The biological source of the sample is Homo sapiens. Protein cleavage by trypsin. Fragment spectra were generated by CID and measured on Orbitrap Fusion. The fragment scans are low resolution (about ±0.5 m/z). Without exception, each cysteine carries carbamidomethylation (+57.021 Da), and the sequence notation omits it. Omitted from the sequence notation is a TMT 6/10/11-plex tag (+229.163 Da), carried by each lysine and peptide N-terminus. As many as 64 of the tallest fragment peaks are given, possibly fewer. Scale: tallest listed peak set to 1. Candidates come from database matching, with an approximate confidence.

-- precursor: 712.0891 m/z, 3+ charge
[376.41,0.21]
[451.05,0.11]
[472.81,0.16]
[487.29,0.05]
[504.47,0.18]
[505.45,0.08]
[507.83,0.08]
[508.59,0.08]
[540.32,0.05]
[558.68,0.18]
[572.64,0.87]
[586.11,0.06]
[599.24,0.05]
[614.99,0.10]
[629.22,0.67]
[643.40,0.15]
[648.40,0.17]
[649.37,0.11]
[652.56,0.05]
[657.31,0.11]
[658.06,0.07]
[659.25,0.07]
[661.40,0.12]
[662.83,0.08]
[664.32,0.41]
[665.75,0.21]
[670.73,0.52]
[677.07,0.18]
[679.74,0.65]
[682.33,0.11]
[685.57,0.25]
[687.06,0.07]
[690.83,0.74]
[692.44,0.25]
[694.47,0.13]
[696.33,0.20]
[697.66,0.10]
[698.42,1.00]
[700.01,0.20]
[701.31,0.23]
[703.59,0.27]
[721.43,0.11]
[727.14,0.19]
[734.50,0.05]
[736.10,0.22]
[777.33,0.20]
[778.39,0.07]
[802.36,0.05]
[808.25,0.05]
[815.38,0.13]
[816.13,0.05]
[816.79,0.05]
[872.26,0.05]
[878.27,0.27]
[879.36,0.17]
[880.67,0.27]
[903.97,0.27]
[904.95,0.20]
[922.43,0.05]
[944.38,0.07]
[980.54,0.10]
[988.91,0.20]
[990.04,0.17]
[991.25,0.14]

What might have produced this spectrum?
KLAENEITLCQK
Chance of being right: 0.99

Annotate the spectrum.
376.41 [y1]; 451.05 [b4 2+]; 504.47 [y2]; 505.45 [y2 13C]; 507.83 [b5 2+]; 572.64 [b6 2+]; 629.22 [b7 2+]; 664.32 [y3]; 679.74 [b8 2+]; 682.33 [y9 2+ or b2-H2O]; 736.10 [b9 2+]; 777.33 [y4]; 778.39 [y4 13C]; 878.27 [y5]; 879.36 [y5 13C]